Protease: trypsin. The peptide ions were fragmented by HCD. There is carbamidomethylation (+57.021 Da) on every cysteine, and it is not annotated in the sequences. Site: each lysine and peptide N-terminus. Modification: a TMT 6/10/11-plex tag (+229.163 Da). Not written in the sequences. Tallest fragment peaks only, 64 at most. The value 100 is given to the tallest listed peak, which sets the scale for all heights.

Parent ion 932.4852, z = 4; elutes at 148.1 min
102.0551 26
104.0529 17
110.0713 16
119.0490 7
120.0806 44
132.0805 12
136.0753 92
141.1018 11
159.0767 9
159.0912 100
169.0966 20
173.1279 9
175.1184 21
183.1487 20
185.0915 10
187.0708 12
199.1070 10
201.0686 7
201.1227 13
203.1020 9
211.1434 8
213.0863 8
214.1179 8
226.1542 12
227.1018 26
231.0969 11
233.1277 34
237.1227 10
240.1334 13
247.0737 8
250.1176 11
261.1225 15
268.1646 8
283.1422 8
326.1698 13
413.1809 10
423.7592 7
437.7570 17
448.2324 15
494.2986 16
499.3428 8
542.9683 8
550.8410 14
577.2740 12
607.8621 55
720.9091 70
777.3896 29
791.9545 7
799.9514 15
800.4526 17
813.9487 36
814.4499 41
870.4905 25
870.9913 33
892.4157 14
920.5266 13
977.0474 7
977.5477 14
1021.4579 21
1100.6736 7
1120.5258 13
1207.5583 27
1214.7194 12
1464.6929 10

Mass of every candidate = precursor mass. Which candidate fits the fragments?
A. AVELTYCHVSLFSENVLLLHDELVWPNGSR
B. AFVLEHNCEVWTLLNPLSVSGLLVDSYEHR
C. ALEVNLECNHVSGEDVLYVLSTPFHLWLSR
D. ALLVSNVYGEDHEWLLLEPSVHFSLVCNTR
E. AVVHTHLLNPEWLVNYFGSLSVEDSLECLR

Answer E: AVVHTHLLNPEWLVNYFGSLSVEDSLECLR. Counting the matched b and y ions gives 1 for A, 1 for B, 1 for C, 1 for D and 21 for E.

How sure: firm
Peak labels: [(102.06, "immonium E"), (110.07, "immonium H"), (120.08, "immonium F"), (136.08, "immonium Y"), (159.09, "immonium W"), (173.13, "int SL-CO"), (175.12, "y1"), (199.11, "int PE-CO"), (201.12, "int SL"), (214.12, "int VN"), (227.10, "int PE"), (413.18, "int PEW"), (437.76, "b6++"), (448.23, "y3"), (494.30, "b7++"), (499.34, "b3"), (542.97, "b12+++"), (550.84, "b8++"), (577.27, "y4"), (607.86, "b9++"), (720.91, "b11++"), (777.39, "y6"), (813.95, "b12++"), (814.45, "b12++ 13C"), (870.49, "b13++"), (870.99, "b13++ 13C"), (892.42, "y7"), (977.05, "b15++"), (977.55, "b15++ 13C"), (1021.46, "y8"), (1100.67, "b8"), (1120.53, "y9"), (1207.56, "y10"), (1214.72, "b9"), (1464.69, "y13")]